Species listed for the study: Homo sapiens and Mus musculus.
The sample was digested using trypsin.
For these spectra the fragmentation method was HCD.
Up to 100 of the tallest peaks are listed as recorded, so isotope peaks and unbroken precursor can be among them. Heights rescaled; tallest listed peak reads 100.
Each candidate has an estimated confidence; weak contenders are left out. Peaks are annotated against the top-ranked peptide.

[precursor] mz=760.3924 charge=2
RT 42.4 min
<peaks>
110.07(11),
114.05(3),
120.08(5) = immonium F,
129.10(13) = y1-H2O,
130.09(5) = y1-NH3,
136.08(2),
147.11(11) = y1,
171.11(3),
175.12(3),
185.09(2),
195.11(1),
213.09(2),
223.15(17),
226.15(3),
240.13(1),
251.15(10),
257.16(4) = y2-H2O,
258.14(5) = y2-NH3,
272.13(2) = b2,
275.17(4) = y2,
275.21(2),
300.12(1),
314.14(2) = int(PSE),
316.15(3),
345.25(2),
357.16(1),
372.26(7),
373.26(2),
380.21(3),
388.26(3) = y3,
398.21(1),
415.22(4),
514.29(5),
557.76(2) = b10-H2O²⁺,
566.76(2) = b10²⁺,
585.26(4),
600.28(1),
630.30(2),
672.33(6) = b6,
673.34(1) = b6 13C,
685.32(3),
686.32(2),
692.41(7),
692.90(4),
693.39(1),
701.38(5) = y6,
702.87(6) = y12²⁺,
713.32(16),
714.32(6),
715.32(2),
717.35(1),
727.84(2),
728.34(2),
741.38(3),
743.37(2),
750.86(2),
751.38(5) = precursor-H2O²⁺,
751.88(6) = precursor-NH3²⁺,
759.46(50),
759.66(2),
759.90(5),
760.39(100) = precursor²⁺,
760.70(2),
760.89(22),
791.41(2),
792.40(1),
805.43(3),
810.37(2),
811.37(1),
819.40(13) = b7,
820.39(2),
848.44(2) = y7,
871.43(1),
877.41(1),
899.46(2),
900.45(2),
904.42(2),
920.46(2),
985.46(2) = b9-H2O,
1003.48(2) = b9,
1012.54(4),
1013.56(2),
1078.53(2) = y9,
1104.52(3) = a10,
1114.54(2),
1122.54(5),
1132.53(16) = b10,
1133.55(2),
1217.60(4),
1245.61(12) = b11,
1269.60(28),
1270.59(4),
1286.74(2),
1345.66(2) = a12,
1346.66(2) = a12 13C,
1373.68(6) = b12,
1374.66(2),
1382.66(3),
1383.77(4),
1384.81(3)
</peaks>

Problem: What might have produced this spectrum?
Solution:
  DRGLTEFPSELQK [near certain]

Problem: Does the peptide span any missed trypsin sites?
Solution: 1 (after R2).